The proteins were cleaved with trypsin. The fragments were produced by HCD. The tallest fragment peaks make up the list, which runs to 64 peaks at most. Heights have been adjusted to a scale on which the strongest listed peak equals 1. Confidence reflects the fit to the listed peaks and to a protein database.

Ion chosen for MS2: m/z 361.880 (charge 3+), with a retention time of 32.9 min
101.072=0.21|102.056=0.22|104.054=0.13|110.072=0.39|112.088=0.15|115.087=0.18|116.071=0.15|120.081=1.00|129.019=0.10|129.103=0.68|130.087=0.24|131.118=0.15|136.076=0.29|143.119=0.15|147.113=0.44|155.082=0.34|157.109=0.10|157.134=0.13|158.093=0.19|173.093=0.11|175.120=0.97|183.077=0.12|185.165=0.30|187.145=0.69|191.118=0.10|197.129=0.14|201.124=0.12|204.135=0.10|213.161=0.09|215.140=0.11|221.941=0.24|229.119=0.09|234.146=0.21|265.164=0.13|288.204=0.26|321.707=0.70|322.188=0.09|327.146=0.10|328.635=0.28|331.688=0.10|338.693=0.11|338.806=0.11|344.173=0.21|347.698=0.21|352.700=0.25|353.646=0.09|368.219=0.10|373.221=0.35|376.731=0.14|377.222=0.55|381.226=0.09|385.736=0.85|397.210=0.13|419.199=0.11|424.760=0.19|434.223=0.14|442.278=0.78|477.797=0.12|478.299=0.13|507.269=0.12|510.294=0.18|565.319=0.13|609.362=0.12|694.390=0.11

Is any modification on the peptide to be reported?
None.

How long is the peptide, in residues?
9 residues long.

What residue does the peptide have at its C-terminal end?
Arginine, i.e. R.

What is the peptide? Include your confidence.
1) EALQLRPTR (confidence 99%)

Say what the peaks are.
101.072 [immonium Q] | 102.056 [a1] | 112.088 [immonium R-NH3] | 157.109 [y1-H2O] | 158.093 [y1-NH3] | 173.093 [a2] | 175.120 [y1] | 183.077 [b2-H2O] | 265.164 [y4(2+)] | 321.707 [y5(2+)] | 347.698 [b6-NH3(2+)] | 373.221 [y3] | 376.731 [y6-H2O(2+)] | 377.222 [y6-NH3(2+)] | 385.736 [y6(2+)] | 442.278 [y7(2+)] | 477.797 [y8(2+)] | 478.299 [y8(2+) M+1] | 694.390 [b6-NH3]

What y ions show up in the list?
y1, y3, y4, y5, y6, y7 and y8.

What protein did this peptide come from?
tRNA 2'-phosphotransferase 1 (TRPT1, Q86TN4), residues 216 to 224.

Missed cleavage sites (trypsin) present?
Count: 0.